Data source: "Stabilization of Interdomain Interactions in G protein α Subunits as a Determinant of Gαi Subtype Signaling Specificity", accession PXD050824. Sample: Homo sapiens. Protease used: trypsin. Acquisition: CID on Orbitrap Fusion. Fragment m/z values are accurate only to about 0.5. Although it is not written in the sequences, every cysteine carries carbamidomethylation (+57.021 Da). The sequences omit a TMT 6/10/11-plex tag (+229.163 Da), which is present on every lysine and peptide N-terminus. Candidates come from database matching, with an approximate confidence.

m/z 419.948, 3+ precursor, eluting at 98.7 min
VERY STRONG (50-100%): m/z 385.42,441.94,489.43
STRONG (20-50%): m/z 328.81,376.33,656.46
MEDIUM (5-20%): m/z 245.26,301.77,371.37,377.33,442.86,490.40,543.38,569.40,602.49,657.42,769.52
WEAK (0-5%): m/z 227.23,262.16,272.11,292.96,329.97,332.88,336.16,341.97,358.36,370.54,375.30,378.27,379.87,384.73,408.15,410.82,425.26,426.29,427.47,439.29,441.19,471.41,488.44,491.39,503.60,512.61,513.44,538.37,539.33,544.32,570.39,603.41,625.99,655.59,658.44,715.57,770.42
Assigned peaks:
- y1, 376.33
- y2, 489.43
- y2 2+, 245.26
- y3, 602.49
- y3 2+, 301.77
- y4, 715.57
- b3, 543.38
- b4, 656.46
- b4 2+, 328.81
- b5, 769.52
- b5 2+, 385.42
- b6 2+, 441.94
- y1 13C, 377.33
- y2 13C, 490.40
- b3 13C, 544.32
- y3 13C, 603.41
- b4 13C, 657.42
- b5 13C, 770.42
Call: NAQIILK
Probability correct: 95%
Modified residues: only the fixed ones
Formula: C52[13C]8H106N12[15N]2O14
Calculated mass: 1256.8222 Da
Share of listed intensity explained: 83%
Bond coverage: 4 of 6
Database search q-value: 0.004
Protein: Integrin alpha-2 (ITGA2, P17301)
Protein's organism: Homo sapiens
Observed mass: 1256.822 Da